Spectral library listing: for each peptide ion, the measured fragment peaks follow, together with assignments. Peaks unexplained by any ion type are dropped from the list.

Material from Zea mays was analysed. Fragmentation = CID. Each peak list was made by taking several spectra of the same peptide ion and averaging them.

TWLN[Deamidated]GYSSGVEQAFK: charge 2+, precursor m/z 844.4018
260.134:380 [a(2)]
288.129:756 [b(2)]
365.211:102 [y(3)]
401.211:338 [b(3)]
493.270:105 [y(4)]
516.237:131 [b(4)]
573.258:133 [b(5)]
622.312:231 [y(5)]
700.829:999 [y(13)(2+)]
708.324:125 [a(6)]
718.307:106 [b(6)-H2O]
736.318:184 [b(6)]
778.398:264 [y(7)]
793.869:160 [y(14)(2+)]
794.369:183 [y(14)(2+) 13C]
823.352:110 [b(7)]
835.385:169 [precursor-H2O(2+)]
865.428:348 [y(8)]
952.461:600 [y(9)]
1115.525:212 [y(10)]
1172.545:169 [y(11)]
1287.569:561 [y(12)]
1400.655:310 [y(13)]
ID confidence: very strong, 99%

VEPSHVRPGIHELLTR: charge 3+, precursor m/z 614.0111
201.119:56 [a(2)]
229.115:47 [b(2)]
502.326:58 [y(4)]
537.966:939 [y(14)(3+)]
580.981:139 [y(15)(3+)]
596.346:43 [y(10)(2+)]
631.369:77 [y(5)]
645.878:92 [y(11)(2+)]
714.406:132 [y(12)(2+)]
757.921:140 [y(13)(2+)]
797.438:43 [y(14)-H2O(2+)]
797.937:48 [y(14)-NH3(2+)]
806.447:999 [y(14)(2+)]
870.964:63 [y(15)(2+)]
1035.583:42 [y(9)]
ID confidence: very strong, 99%

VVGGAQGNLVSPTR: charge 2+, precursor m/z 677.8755
356.221:82 [a(5)]
373.213:304 [y(3)]
384.217:147 [b(5)]
460.244:818 [y(4)]
512.274:169 [b(6)]
559.311:536 [y(5)]
569.296:86 [b(7)]
570.290:127 [y(12)-NH3(2+)]
578.798:302 [y(12)(2+)]
628.331:340 [y(13)(2+)]
668.858:152 [precursor-H2O(2+)]
669.356:161 [precursor-NH3(2+)]
672.393:353 [y(6)]
683.339:88 [b(8)]
779.393:112 [b(9)-NH3]
786.434:244 [y(7)]
796.420:208 [b(9)]
843.456:999 [y(8)]
895.485:173 [b(10)]
954.488:86 [y(9)-NH3]
971.515:570 [y(9)]
982.515:100 [b(11)]
1042.553:158 [y(10)]
1099.569:159 [y(11)]
1139.572:95 [y(12)-NH3]
1156.592:811 [y(12)]
ID confidence: very strong, 99%